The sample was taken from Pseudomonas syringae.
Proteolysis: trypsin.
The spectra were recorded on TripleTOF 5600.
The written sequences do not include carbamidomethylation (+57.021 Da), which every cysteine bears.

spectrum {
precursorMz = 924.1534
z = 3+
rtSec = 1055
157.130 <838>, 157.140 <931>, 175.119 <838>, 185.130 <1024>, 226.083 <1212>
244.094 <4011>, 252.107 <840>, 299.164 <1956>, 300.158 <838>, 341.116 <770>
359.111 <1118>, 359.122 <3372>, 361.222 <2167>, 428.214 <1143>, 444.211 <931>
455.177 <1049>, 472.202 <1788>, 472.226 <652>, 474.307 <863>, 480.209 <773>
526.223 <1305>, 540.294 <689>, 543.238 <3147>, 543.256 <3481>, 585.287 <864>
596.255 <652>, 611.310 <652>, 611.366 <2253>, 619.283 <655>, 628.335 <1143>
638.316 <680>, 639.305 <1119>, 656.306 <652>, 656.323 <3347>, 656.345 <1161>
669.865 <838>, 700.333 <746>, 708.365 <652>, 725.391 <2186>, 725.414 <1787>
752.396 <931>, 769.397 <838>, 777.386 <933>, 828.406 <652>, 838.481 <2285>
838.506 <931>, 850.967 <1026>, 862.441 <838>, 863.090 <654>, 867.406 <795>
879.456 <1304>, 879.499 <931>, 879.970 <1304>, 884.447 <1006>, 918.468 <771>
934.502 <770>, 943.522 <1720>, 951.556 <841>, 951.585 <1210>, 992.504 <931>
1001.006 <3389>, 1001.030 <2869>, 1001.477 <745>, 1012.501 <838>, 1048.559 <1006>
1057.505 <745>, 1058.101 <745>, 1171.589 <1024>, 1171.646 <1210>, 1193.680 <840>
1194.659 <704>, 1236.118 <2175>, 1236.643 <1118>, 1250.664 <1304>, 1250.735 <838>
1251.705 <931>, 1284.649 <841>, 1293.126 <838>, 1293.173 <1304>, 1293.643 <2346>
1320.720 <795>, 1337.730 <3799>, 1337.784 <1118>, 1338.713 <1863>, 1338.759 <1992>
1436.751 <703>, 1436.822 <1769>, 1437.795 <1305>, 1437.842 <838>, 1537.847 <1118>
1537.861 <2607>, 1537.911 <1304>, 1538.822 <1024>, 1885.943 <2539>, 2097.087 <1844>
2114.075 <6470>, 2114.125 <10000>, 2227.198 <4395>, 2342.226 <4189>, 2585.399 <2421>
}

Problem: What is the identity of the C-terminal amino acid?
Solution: Arginine (R)

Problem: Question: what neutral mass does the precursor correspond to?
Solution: 2769.438 Da, where the mass equals 3 times (m/z − 1.00728).

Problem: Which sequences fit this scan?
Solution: AINEDILDQGYTVSGNELINHLSVR (95%)

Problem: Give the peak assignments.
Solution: 175.119 = y1, 185.130 = b2, 359.122 = int NED, 361.222 = y3, 428.214 = b4, 474.307 = y4, 526.223 = b5-NH3, 543.238 = b5, 611.366 = y5, 628.335 = a6, 638.316 = b6-H2O, 639.305 = b6-NH3, 656.323 = b6, 669.865 = y12^2, 708.365 = y6-NH3, 725.414 = y6, 752.396 = b7-NH3, 769.397 = b7, 838.481 = y7, 867.406 = b8-NH3, 879.970 = y16^2, 884.447 = b8, 918.468 = precursor-NH3^3, 951.585 = y8, 992.504 = y18-H2O^2, 1012.501 = b9, 1194.659 = y10, 1236.643 = y22^2, 1251.705 = y11, 1284.649 = y23-H2O^2, 1293.643 = y23^2, 1320.720 = y12-H2O, 1338.713 = y12, 1437.795 = y13, 1538.822 = y14, 2097.087 = y19-H2O

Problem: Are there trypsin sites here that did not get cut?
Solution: Missed sites: 0.

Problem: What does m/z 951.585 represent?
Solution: That peak, m/z 951.585, is y8: the last 8 residues (LINHLSVR), charge 1+.

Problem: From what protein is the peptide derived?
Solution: Quorum-sensing-regulated virulence factor (CFBP3840_03891, A0A2K4WYG8), residues 47 to 71; the same sequence is also encoded elsewhere (other genes: 1).